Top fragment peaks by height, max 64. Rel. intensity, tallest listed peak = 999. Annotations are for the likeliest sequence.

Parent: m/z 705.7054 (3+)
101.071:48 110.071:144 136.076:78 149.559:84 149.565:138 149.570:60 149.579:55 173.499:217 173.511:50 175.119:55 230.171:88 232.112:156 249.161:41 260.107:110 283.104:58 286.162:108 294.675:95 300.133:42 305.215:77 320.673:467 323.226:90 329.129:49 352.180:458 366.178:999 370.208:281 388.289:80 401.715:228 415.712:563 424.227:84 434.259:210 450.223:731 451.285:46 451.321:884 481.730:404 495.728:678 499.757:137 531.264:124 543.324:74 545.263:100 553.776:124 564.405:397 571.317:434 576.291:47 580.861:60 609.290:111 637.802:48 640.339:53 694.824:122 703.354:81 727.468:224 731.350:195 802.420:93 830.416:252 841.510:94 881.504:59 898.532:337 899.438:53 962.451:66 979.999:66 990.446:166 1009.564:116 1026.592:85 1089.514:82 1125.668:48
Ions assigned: 451.32 (y1 +K(tmtpro)); 564.41 (y2 +I); 727.47 (y3 +Y); 841.51 (y4 +N); 898.53 (y5 +G); 1026.59 (y6 +Q); 1125.67 (y7 +V); 434.26 (b1 +(tmtpro)-E); 571.32 (b2 +H); 286.16 (b2^2); 731.35 (b3 +C(cam)); 366.18 (b3^2); 830.42 (b4 +V); 415.71 (b4^2); 990.45 (b5 +C(cam)); 495.73 (b5^2); 1089.51 (b6 +V); 545.26 (b6^2); 609.29 (b7^2 +Q); 637.80 (b8^2 +G); 694.82 (b9^2 +N); 881.50 (y5-NH3); 1009.56 (y6-NH3); 543.32 (a2); 703.35 (a3); 802.42 (a4); 962.45 (a5); 232.11 (int C(cam)V-CO); 260.11 (int C(cam)V); 300.13 (int QGN); 101.07 (Q immonium); 110.07 (H immonium); 136.08 (Y immonium); 305.22 (whole tag)
Candidate: (tmtpro)-EHC(cam)VC(cam)VQGNYIK(tmtpro) - very high
Modifications: a TMTpro tag on the N-terminus, carbamidomethylation on C3, carbamidomethylation on C5 and a TMTpro tag on K12; Chemical formula: C79[13C]14H149N21[15N]4O26S2; Mass error: +2.2 ppm; Explained intensity: 62%; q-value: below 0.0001; Protein match: CTD small phosphatase-like protein 2 (Ctdspl2, Q8BG15); Protein's organism: Mus musculus; Order not shown by the fragments: none

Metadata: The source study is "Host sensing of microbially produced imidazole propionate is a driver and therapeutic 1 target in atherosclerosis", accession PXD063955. The sample originates from Mus musculus. Protease: trypsin. Fragmentation was carried out by HCD, with Orbitrap Fusion as the instrument.